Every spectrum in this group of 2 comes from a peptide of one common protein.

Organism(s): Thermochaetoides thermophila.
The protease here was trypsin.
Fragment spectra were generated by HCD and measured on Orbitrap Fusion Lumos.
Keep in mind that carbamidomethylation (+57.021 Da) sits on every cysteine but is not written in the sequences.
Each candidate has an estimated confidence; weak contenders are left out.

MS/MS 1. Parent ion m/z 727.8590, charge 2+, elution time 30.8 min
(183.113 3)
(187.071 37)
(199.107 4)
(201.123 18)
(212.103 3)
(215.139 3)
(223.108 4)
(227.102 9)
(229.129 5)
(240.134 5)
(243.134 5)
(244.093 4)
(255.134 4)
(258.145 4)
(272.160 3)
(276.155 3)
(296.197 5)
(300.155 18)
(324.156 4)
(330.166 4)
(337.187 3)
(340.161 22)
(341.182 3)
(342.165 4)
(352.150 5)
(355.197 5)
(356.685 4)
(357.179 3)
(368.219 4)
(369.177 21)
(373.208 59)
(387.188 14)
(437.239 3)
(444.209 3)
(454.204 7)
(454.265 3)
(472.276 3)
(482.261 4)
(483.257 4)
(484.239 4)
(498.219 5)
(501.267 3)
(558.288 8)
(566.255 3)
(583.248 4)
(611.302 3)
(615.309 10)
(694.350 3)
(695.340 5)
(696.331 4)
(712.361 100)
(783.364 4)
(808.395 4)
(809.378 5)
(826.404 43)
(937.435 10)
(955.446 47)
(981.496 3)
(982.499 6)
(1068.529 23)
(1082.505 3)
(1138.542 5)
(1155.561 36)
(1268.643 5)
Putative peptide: GELSLENPGGQPEK - 0.99
Peaks accounted for:
(183.113 3) (internal LS-H2O)
(187.071 37) (b2+)
(199.107 4) (internal PE-CO)
(201.123 18) (internal LS)
(212.103 3) (internal NP)
(215.139 3) (internal EL-CO)
(223.108 4) (?)
(227.102 9) (internal PE)
(229.129 5) (?)
(240.134 5) (?)
(243.134 5) (internal EL)
(244.093 4) (internal EN)
(255.134 4) (?)
(258.145 4) (y2-H2O+)
(272.160 3) (a3+)
(276.155 3) (y2+)
(296.197 5) (?)
(300.155 18) (b3+)
(324.156 4) (?)
(330.166 4) (internal ELS)
(337.187 3) (?)
(340.161 22) (internal PGGQ)
(341.182 3) (?)
(342.165 4) (?)
(352.150 5) (?)
(355.197 5) (y3-H2O+)
(356.685 4) (y7++)
(357.179 3) (internal LEN)
(368.219 4) (?)
(369.177 21) (b4-H2O+)
(373.208 59) (y3+)
(387.188 14) (b4+)
(437.239 3) (?)
(444.209 3) (internal SLEN)
(454.204 7) (?)
(454.265 3) (?)
(472.276 3) (?)
(482.261 4) (b5-H2O+)
(483.257 4) (y4-H2O+)
(484.239 4) (y4-NH3+)
(498.219 5) (?)
(501.267 3) (y4+)
(558.288 8) (y5+)
(566.255 3) (internal PGGQPE)
(583.248 4) (?)
(611.302 3) (b6-H2O+)
(615.309 10) (y6+)
(694.350 3) (y7-H2O+)
(695.340 5) (y7-NH3+)
(696.331 4) (?)
(712.361 100) (y7+)
(783.364 4) (?)
(808.395 4) (y8-H2O+)
(809.378 5) (y8-NH3+)
(826.404 43) (y8+)
(937.435 10) (?)
(955.446 47) (y9+)
(981.496 3) (?)
(982.499 6) (?)
(1068.529 23) (y10+)
(1082.505 3) (b11+)
(1138.542 5) (y11-NH3+)
(1155.561 36) (y11+)
(1268.643 5) (y12+)

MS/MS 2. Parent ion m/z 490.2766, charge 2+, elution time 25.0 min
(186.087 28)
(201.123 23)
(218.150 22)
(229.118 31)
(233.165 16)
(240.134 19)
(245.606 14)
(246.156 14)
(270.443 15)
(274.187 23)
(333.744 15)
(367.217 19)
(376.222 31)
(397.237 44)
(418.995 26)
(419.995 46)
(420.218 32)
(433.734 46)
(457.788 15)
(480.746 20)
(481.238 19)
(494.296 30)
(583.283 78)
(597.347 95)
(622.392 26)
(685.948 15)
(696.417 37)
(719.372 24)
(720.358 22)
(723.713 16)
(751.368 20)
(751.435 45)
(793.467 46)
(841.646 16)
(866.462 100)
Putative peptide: IDEKYLAK - 0.99
Peaks accounted for:
(186.087 28) (?)
(201.123 23) (a2+)
(218.150 22) (y2+)
(229.118 31) (b2+)
(233.165 16) (?)
(240.134 19) (?)
(245.606 14) (?)
(246.156 14) (?)
(270.443 15) (?)
(274.187 23) (?)
(333.744 15) (?)
(367.217 19) (y6-H2O++)
(376.222 31) (y6++)
(397.237 44) (?)
(418.995 26) (?)
(419.995 46) (?)
(420.218 32) (?)
(433.734 46) (y7++)
(457.788 15) (?)
(480.746 20) (?)
(481.238 19) (?)
(494.296 30) (y4+)
(583.283 78) (?)
(597.347 95) (?)
(622.392 26) (y5+)
(685.948 15) (?)
(696.417 37) (?)
(719.372 24) (?)
(720.358 22) (?)
(723.713 16) (?)
(751.368 20) (?)
(751.435 45) (y6+)
(793.467 46) (?)
(841.646 16) (?)
(866.462 100) (y7+)

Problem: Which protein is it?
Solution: UBL3-like ubiquitin domain-containing protein (CTHT_0039510, G0S4A8, Chaetomium thermophilum).

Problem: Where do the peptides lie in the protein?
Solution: GELSLENPGGQPEK (2-15), IDEKYLAK (127-134).

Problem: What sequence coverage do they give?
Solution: The peptides include 22 of the 247 residues of the protein (9%).